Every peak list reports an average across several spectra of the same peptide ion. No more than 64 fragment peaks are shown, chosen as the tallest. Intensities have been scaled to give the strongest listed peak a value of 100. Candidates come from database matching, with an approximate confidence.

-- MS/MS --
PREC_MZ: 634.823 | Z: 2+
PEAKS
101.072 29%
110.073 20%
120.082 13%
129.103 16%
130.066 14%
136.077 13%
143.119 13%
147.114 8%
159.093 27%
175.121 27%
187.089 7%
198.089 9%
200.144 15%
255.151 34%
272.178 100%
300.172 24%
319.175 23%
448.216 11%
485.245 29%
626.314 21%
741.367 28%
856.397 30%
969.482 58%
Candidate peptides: {"WILDH(+57.02)VEGSR": "98%"}
Mods: carbamidomethylation on H5
Theoretical neutral mass: 1267.6309 Da
Bonds covered: 6 of 9
Protein match: Glycerol kinase (glpK, P0A6F3)
Position in protein: 144-153
Residues whose order the peaks leave open: W1-I2, H5-V6, G8-S9
Marked peaks:
- 110.073: Imm-H
- 159.093: Imm-W
- 175.121: y1
- 272.178: a2
- 300.172: b2
- 319.175: y3
- 448.216: y4
- 485.245: y8(2+)
- 626.314: precursor-NH3(2+)
- 741.367: y6
- 856.397: y7
- 969.482: y8

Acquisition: The sample comes from Escherichia coli. Tandem mass spectra were obtained by HCD.